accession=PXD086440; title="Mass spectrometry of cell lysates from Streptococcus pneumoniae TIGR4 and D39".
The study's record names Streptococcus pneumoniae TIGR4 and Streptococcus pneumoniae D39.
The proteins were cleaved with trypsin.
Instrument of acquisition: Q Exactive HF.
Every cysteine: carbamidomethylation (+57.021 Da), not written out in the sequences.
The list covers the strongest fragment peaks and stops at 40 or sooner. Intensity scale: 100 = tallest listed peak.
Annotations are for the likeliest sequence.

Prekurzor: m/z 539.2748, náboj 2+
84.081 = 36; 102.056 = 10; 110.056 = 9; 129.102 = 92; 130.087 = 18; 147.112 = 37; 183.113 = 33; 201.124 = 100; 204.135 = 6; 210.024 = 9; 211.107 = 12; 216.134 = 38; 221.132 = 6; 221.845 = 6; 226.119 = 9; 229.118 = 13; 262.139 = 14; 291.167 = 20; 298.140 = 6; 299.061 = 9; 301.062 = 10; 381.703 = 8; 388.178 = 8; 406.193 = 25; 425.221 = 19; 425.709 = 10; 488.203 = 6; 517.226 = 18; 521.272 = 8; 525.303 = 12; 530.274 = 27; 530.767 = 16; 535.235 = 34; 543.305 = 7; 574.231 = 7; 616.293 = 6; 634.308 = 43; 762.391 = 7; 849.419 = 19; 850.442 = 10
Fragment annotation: 147.112 -> y1 | 262.139 -> y2 | 406.193 -> y4 | 535.235 -> y5 | 634.308 -> y6 | 762.391 -> y7 | 381.703 -> y7^2+ | 849.419 -> y8 | 425.221 -> y8^2+ | 229.118 -> b2 | 543.305 -> b5 | 129.102 -> y1-18 | 130.087 -> y1-17 | 388.178 -> y4-18 | 517.226 -> y5-18 | 616.293 -> y6-18 | 211.107 -> b2-18 | 298.140 -> b3-18 | 525.303 -> b5-18 | 102.056 -> a1 | 201.124 -> a2 | 530.274 -> prec-18^2+ | 530.767 -> prec-17^2+ | 216.134 -> int SK | 84.081 -> imm K-17
Candidate: EVSKVEGSDK [99%]
Modifications: none
Elemental formula: C44H76N12O19
Precursor error: +0.1 ppm
Matched intensity: 80%
Cleavages seen: 7 of 9
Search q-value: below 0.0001
Species: Streptococcus pneumoniae